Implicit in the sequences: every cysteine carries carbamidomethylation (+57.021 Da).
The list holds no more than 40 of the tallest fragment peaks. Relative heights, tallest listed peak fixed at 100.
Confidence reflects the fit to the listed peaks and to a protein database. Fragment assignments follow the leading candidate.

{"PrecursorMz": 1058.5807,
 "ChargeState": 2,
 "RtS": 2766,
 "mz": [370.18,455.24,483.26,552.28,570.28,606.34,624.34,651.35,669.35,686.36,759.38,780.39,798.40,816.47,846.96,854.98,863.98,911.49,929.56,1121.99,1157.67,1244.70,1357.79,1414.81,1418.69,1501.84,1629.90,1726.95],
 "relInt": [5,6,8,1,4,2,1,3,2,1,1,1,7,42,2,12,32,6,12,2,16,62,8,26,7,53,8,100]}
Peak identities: 606.34 y5, 759.38 b7, 816.47 y7, 854.98 y16-H2O 2+, 863.98 y16 2+, 929.56 y8, 1157.67 y10, 1244.70 y11, 1357.79 y12, 1414.81 y13, 1501.84 y14, 1629.90 y15, 1726.95 y16
Match: EFIPQSGISVEIPINGIFR - very strong, 99%
Mods: none
Formula: C98H154N24O28
Residues whose order the peaks leave open: E1-I3, V10-E11, P13-I14, N15-R19

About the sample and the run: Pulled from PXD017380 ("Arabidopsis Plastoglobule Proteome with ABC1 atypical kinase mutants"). Organism: Arabidopsis thaliana. The sample: strain: Col-0; time: 2.5 weeks growth; medium: soil, 16 hour photoperiod. The protein sample was treated with trypsin for digestion. Which instrument? Q Exactive.